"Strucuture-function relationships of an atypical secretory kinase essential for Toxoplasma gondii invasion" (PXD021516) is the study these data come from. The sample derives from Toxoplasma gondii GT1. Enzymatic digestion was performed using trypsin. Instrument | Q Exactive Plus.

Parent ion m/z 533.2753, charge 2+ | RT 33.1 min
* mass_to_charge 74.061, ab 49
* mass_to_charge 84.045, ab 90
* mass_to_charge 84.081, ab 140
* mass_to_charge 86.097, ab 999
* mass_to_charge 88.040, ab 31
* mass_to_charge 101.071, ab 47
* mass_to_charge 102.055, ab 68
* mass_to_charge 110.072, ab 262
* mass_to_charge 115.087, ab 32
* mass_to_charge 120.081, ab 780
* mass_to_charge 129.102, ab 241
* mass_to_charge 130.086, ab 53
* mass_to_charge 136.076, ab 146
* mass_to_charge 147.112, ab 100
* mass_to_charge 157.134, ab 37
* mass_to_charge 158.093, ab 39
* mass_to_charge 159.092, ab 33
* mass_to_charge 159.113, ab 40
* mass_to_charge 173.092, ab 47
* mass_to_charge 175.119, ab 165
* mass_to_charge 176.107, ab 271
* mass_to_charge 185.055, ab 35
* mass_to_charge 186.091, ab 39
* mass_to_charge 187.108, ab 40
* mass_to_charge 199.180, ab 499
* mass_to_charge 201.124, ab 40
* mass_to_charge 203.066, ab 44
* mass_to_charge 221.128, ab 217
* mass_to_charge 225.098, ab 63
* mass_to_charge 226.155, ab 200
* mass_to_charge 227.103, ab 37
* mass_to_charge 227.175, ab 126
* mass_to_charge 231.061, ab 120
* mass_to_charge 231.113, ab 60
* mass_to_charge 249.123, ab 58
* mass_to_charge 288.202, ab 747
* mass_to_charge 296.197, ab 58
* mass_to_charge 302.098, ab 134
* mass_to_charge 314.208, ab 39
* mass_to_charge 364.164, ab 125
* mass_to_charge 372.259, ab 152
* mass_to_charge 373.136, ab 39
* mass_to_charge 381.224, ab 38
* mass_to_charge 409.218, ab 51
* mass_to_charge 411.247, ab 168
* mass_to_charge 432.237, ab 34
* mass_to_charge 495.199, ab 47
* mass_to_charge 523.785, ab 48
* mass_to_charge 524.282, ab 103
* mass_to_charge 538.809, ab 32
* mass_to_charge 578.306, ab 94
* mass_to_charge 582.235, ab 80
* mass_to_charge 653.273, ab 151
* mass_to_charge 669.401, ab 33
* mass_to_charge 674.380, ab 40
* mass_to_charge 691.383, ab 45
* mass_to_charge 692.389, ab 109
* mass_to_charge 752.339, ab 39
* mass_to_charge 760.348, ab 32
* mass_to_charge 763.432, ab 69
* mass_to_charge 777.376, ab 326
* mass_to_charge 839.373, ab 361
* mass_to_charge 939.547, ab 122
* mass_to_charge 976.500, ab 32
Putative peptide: IISVASMC(cam)GK, confident
Chemical formula: C44H80N12O14S2
Calculated monoisotopic mass: 1064.5358 Da
Precursor error: +0.2 ppm
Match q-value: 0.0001
Source protein: Putative carbonyl reductase 1 (TGGT1_290890, S7W4F8)
Neutral mass: 1064.536 Da
Order not shown by the fragments: C8-G9
Explained peaks: imm. K-NH3 at 84.081, imm. L/I at 86.097, y1-H2O+ at 129.102, y1-NH3+ at 130.086, y1+ at 147.112, y2-NH3+ at 187.108, a2+ at 199.180, b2+ at 227.175, b3-H2O+ at 296.197, b3+ at 314.208, y3+ at 364.164, y4+ at 495.199, y5+ at 582.235, y6+ at 653.273, y7+ at 752.339, y8+ at 839.373